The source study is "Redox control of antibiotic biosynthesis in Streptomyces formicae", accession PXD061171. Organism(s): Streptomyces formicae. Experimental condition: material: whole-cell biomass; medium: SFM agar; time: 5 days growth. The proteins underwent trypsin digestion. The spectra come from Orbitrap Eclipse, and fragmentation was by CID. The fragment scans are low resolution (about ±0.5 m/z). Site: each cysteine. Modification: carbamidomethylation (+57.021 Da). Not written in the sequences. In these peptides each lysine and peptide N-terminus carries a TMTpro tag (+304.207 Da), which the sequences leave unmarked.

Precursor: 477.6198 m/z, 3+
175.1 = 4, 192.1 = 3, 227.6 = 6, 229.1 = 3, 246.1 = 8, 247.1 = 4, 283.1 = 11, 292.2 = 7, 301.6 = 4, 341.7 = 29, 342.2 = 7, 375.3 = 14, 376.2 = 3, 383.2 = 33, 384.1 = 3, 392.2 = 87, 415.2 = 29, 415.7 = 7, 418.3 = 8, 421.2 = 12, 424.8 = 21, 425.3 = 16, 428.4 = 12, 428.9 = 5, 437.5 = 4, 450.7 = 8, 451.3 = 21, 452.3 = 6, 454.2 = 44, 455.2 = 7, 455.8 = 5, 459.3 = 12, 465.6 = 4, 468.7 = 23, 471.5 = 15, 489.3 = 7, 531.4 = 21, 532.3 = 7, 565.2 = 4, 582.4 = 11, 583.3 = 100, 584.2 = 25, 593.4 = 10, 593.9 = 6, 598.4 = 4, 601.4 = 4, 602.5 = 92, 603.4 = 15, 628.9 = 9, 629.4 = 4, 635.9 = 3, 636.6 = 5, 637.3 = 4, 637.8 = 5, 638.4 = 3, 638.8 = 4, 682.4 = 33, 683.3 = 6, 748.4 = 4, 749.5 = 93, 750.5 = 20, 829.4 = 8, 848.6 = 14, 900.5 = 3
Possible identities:
#1 LLAFVEAHAR | 99%
PTMs: only the fixed ones; Monoisotopic mass: 1429.8366 Da; Explained intensity: 69%; Bond coverage: 9 of 9; Species: Streptomyces formicae; Residues the ladder does not order: none
Peak labels: 583.3 [y5] | 749.5 [b4] | 602.5 [b3] | 454.2 [y4] | 383.2 [y3] | 682.4 [y6] | 341.7 [y6²⁺] | 415.2 [y7²⁺] | 584.2 [y5 iso1] | 531.4 [b2] | 424.8 [b5²⁺] | 750.5 [b4 iso1] | 603.4 [b3 iso1] | 375.3 [b4²⁺] | 848.6 [b5] | 283.1 [y5-H2O²⁺] | 593.4 [b8²⁺] | 628.9 [b9²⁺] | 450.7 [y8²⁺] | 246.1 [y2] | 418.3 [b1] | 829.4 [y7] | 489.3 [b6²⁺] | 292.2 [y5²⁺] | 455.2 [y4 iso1] | 532.3 [b2 iso1] | 683.3 [y6 iso1] | 565.2 [y5-H2O] | 175.1 [y1] | 384.1 [y3 iso1] | 192.1 [y3²⁺] | 229.1 [y2-NH3] | 900.5 [y8]